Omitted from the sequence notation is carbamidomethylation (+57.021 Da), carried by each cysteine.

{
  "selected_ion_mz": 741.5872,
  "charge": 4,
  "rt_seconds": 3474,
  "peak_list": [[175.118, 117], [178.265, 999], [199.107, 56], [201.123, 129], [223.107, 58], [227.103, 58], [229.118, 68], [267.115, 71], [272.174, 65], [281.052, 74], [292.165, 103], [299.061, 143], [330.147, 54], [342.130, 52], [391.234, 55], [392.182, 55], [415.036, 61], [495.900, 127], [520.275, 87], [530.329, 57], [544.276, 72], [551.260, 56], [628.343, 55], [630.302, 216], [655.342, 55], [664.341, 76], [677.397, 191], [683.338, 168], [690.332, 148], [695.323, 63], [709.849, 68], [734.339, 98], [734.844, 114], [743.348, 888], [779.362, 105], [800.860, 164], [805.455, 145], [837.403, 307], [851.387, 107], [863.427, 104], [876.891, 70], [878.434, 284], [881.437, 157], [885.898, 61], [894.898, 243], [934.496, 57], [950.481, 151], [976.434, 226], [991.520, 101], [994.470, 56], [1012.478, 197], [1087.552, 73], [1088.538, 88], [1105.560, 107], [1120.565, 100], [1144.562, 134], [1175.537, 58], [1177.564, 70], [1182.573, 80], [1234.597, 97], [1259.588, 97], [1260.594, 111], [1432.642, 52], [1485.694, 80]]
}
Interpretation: YKVEYPTMYSTDPEN[+0.9840]GHIFNCIQR [99%]
Mods: deamidation on N15; Bond coverage: 17 of 23; Order taken from the database: Y1-K2, P6-T7, P13-E14, N20-Q23
What each peak is: 175.118 = y1, 199.107 = internal PT, 201.123 = internal VE-CO, 227.103 = internal PE, 229.118 = internal VE, 292.165 = b2, 330.147 = internal PTM, 342.130 = internal DPE, 391.234 = b3, 392.182 = internal VEY, 495.900 = y12 3+, 520.275 = b4, 544.276 = y8 2+, 630.302 = y10 2+, 655.342 = a5, 683.338 = b5, 690.332 = y5, 734.339 = y12-H2O 2+, 734.844 = y12-H2O 2+ M+1, 743.348 = y12 2+, 800.860 = y13 2+, 837.403 = y6, 851.387 = y14 2+, 863.427 = b7-H2O, 881.437 = b7, 885.898 = y15-H2O 2+, 894.898 = y15 2+, 950.481 = y7, 976.434 = y16 2+, 994.470 = b8-H2O, 1012.478 = b8, 1087.552 = y8, 1144.562 = y9, 1175.537 = b9, 1259.588 = y10, 1260.594 = y10 M+1, 1485.694 = y12

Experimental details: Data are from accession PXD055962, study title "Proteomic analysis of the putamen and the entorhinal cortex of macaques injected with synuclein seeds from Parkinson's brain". Sample conditions: organism: Papio (baboon). The peptides come from proteins digested with trypsin. Acquired on Orbitrap Fusion Lumos with HCD.